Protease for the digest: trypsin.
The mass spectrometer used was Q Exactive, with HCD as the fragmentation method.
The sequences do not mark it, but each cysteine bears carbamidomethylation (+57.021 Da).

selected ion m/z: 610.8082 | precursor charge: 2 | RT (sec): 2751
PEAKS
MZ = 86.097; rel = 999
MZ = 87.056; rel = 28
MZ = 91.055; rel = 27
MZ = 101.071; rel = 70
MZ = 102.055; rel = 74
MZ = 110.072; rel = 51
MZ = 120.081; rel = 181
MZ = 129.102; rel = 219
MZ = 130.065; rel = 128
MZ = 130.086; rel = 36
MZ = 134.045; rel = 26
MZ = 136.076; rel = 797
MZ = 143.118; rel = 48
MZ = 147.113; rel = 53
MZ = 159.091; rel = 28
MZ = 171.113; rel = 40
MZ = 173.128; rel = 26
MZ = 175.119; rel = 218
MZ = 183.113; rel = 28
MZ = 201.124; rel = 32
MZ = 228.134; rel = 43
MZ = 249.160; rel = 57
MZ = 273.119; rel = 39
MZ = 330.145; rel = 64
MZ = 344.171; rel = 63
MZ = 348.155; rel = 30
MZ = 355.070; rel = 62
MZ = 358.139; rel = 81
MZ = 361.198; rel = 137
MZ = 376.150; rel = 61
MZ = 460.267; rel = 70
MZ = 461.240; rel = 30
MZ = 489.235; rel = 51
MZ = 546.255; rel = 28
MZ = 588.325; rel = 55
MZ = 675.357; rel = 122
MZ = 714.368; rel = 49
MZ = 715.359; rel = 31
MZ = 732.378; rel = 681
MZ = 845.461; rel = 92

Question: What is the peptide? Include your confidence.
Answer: [Gln->pyro-Glu]-QTYLGSQVWR
How sure: confident, 99%

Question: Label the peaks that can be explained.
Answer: 175.12 y_1 +R | 361.20 y_2 +W | 460.27 y_3 +V | 588.33 y_4 +Q | 675.36 y_5 +S | 732.38 y_6 +G | 845.46 y_7 +L | 376.15 b_3 +[Gln->pyro-Glu]-QTY | 489.24 b_4 +L | 546.26 b_5 +G | 344.17 y_2-NH3 | 714.37 y_6-H2O | 715.36 y_6-NH3 | 358.14 b_3-H2O | 348.16 a_3 | 461.24 a_4 | 143.12 internal LG-CO | 171.11 internal LG | 228.13 internal QV | 273.12 internal GSQ | 86.10 imm(L/I) | 101.07 imm(Q) | 136.08 imm(Y) | 159.09 imm(W)

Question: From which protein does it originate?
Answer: L-threonine 3-dehydrogenase Tdh (tdh, L7VMY8, Thermoclostridium stercorarium), residues 31 to 40.